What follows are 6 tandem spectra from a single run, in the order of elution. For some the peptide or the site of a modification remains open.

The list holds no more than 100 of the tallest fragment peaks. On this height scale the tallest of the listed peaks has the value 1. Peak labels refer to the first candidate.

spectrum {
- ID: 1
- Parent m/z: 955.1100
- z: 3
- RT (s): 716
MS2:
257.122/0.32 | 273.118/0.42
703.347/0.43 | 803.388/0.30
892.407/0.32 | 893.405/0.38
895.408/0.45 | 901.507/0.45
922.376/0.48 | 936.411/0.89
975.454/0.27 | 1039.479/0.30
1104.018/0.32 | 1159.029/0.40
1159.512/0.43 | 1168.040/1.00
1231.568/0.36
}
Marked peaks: [(703.347, "y13^2"), (273.118, "b3"), (1159.029, "y21-17^2"), (1231.568, "y22^2"), (1039.479, "y19^2"), (803.388, "y15^2"), (975.454, "y18^2")]
Interpretation: SGQQQQQQQESAEASEPSRDSETAKK isolated at M+1
Estimated confidence: 0.55
Also possible: other (prob. 0.45)

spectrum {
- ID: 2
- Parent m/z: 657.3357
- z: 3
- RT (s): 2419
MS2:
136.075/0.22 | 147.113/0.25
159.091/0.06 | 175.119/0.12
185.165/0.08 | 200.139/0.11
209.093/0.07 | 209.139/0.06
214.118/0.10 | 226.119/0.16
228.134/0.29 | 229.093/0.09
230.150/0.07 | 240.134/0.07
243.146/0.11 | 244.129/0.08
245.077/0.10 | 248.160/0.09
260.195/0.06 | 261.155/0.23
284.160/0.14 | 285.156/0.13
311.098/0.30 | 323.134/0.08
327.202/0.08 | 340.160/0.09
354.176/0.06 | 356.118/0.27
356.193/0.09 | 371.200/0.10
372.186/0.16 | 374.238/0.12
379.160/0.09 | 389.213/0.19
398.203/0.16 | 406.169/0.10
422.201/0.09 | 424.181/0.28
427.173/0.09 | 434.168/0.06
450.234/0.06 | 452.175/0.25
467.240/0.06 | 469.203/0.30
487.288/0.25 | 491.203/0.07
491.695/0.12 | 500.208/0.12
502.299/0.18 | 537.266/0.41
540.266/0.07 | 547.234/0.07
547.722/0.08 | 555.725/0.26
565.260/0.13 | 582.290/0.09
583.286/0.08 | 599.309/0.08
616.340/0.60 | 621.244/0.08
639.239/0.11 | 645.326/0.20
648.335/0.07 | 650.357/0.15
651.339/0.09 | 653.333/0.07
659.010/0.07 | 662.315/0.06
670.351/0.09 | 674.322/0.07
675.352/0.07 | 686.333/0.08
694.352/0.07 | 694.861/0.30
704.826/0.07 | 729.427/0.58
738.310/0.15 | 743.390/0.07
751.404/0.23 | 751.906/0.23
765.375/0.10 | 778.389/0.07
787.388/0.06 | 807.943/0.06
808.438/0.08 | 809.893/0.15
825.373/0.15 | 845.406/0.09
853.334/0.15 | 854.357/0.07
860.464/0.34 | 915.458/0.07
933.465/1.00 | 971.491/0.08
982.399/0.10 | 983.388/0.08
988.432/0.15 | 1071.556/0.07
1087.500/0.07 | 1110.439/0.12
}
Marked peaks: [(933.465, "y9"), (694.861, "y13^2"), (469.203, "b5"), (356.118, "b4"), (452.175, "b5-17"), (147.113, "y1"), (487.288, "y5"), (751.906, "y14^2 M+1"), (751.404, "y14^2"), (136.075, "Y immonium"), (645.326, "y12^2"), (226.119, "internal AAT-18"), (285.156, "internal GNL"), (565.260, "b6-17"), (765.375, "y7"), (582.290, "b6"), (651.339, "precursor-18^3"), (248.160, "y2"), (808.438, "y15^2 M+1"), (327.202, "internal LVN"), (244.129, "internal AAT"), (230.150, "y2-18"), (240.134, "internal PAA"), (915.458, "y9-18"), (467.240, "y9^2"), (807.943, "y15^2")]
Interpretation: SN(-17.03)GNLLVNNKPADYPAATK
Estimated confidence: 0.35
Also possible: SNGN(-17.03)LLVNNKPADYPAATK (prob. 0.35); other (prob. 0.30)
Localization is not certain.

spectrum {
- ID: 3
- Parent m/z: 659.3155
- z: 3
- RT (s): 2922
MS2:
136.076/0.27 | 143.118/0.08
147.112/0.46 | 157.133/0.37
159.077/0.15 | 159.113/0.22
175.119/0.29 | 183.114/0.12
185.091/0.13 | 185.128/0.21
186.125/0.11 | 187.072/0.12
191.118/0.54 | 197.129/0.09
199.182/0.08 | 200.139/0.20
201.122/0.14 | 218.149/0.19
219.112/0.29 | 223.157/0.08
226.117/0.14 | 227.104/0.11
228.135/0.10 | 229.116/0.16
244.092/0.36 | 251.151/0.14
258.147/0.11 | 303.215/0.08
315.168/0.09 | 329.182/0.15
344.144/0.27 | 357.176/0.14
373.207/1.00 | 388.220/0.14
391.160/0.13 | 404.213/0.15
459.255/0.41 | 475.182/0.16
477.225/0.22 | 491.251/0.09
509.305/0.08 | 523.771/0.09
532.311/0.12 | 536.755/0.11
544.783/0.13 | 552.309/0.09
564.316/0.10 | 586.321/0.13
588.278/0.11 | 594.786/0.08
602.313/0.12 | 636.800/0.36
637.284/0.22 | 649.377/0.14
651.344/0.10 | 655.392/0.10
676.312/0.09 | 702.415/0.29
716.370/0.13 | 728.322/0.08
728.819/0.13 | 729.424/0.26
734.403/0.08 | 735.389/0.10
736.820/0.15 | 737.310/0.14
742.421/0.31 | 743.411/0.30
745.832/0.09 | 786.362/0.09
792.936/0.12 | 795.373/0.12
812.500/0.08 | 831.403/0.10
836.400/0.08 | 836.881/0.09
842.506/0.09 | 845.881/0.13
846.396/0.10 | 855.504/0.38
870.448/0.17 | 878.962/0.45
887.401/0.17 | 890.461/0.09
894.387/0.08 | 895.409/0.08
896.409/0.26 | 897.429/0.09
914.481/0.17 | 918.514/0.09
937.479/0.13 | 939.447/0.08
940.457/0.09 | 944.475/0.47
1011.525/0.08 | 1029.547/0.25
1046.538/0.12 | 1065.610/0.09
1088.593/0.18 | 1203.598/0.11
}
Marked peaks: [(157.133, "a2"), (636.800, "y10^2"), (175.119, "y1"), (896.409, "y14^2"), (185.128, "b2"), (887.401, "y14-18^2"), (736.820, "y11-18^2"), (737.310, "y11-17^2"), (845.881, "y13^2"), (795.373, "y12^2"), (588.278, "y4-18"), (536.755, "y8^2"), (491.251, "y3"), (836.881, "y13-18^2"), (786.362, "y12-18^2"), (745.832, "y11^2")]
Interpretation: ALTTVW(+31.99)AEHLSEDC(+57.02)RR
Estimated confidence: 0.90
Also possible: none
Elemental formula: C82H130N26O29S | Error: +1.5 ppm | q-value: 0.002 | Source protein: 60S ribosomal protein L3 (A0A7M7HF12) | Residues: 88-103

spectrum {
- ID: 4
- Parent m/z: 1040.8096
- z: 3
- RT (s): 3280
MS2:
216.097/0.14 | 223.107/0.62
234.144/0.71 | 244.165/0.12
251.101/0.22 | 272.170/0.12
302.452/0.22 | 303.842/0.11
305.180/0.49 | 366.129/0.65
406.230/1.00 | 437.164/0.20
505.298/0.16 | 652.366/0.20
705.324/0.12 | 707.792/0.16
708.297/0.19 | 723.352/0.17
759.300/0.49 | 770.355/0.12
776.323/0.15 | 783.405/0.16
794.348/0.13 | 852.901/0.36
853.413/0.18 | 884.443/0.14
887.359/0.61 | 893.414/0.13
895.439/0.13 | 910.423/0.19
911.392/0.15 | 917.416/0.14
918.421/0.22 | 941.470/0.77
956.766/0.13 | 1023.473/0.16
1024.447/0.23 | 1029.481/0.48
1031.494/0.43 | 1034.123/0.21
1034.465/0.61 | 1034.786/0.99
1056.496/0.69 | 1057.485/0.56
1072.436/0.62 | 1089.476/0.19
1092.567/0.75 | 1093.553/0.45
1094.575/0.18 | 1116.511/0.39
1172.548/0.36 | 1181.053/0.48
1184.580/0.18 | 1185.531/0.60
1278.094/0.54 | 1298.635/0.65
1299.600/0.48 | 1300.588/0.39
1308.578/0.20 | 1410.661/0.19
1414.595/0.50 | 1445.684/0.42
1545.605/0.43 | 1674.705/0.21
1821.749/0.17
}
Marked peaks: [(406.230, "y4"), (941.470, "y9"), (234.144, "y2"), (1056.496, "y10"), (1298.635, "y12"), (366.129, "b3"), (1072.436, "b10"), (223.107, "a2"), (887.359, "b8"), (1034.465, "precursor-17^3"), (1185.531, "b11"), (1414.595, "b13"), (759.300, "b7"), (305.180, "y3"), (1545.605, "b14"), (1445.684, "y13"), (1116.511, "y20^2"), (852.901, "y15^2"), (918.421, "y25^3"), (251.101, "b2"), (1034.123, "precursor-18^3"), (652.366, "y6"), (437.164, "b4"), (910.423, "y16^2"), (1089.476, "b19^2"), (708.297, "b13^2 M+1"), (1184.580, "y11"), (723.352, "y13^2"), (707.792, "b13^2"), (505.298, "y5"), (783.405, "y7"), (884.443, "y8"), (956.766, "y26^3")]
Interpretation: SYDAQGHQGQINDMQFNKDGTMFVTASK isolated at M+2
Estimated confidence: 0.99
Also possible: none
Elemental formula: C132H200N38O46S2 | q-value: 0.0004 | Source protein: Eukaryotic translation initiation factor 3 subunit I (A0A7M7T8S0) | Residues: 182-209

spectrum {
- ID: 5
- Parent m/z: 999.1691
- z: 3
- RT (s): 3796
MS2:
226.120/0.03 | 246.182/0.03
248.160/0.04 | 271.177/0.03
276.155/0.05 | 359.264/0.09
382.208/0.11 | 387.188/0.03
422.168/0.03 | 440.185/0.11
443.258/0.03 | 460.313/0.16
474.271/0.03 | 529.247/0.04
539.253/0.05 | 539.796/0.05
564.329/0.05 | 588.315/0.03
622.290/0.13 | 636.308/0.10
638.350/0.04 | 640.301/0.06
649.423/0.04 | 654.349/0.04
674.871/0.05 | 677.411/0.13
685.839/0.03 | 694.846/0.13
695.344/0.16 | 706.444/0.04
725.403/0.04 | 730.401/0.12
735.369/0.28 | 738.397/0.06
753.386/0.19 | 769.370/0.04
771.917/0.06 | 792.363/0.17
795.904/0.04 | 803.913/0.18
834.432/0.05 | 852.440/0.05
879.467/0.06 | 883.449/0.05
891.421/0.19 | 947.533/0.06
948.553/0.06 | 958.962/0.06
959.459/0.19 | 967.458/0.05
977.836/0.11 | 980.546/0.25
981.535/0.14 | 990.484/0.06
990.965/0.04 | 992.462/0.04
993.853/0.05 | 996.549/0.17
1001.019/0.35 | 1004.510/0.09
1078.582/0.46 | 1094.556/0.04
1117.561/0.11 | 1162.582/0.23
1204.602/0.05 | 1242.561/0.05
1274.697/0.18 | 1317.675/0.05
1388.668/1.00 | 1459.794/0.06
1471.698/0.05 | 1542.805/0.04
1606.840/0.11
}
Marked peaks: [(1388.668, "y12"), (1078.582, "b10"), (1162.582, "y10"), (959.459, "y17^2 M+1"), (891.421, "y7"), (803.913, "b15^2"), (1274.697, "b12"), (792.363, "y6"), (695.344, "y12^2 M+1"), (677.411, "b6"), (694.846, "y12^2"), (730.401, "b14^2"), (1606.840, "b15"), (382.208, "internal PVGQ"), (1004.510, "y8"), (947.533, "b9"), (958.962, "y17^2"), (1459.794, "b14"), (852.440, "b16^2"), (276.155, "y2"), (539.796, "b10^2"), (564.329, "b5"), (529.247, "internal PVGQM(+15.99)"), (685.839, "y12-18^2"), (588.315, "b11^2"), (474.271, "b9^2"), (387.188, "y3-18")]
Interpretation: KANLHIGNVMPVGQM(+15.99)PEGTIVC(+57.02)NLEEK isolated at M+1
Estimated confidence: 0.99
Also possible: none
Elemental formula: C127H212N36O41S3 | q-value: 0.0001 | Source protein: Large ribosomal subunit protein uL2 (100118050, K7IWL3) | Residues: 93-119

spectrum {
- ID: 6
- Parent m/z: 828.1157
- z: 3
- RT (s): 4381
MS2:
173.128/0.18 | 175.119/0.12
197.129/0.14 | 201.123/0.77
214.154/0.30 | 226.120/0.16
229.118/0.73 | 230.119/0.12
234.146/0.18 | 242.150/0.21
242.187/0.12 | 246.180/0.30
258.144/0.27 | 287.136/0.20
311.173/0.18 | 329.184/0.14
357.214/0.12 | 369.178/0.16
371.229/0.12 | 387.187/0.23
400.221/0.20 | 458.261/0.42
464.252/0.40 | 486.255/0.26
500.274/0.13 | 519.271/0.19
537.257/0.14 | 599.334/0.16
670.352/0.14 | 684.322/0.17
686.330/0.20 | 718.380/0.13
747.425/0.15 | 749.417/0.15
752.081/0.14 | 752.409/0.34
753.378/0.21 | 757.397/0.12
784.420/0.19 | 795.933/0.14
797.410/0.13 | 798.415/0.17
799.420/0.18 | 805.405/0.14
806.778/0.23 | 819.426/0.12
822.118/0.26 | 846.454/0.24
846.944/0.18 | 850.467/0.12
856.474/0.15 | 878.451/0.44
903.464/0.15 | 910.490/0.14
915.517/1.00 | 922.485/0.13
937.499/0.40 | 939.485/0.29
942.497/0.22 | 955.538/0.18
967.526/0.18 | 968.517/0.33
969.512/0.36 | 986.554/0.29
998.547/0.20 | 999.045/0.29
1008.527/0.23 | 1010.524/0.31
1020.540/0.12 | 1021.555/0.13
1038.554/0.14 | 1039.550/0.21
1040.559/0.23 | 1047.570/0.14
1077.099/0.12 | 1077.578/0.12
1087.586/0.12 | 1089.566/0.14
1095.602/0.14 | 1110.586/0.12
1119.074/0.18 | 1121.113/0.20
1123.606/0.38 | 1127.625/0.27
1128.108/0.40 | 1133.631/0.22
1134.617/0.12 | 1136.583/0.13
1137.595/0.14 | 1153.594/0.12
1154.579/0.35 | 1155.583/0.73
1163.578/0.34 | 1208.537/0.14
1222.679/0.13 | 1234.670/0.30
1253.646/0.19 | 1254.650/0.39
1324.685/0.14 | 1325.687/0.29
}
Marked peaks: no ion series assigned
Interpretation: unassigned

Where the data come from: Organism of origin: Nasonia vitripennis. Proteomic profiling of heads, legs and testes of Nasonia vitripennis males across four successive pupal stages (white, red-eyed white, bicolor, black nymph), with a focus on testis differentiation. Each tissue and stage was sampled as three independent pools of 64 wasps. Digestion was done with trypsin. For these measurements the instrument was Q Exactive HF.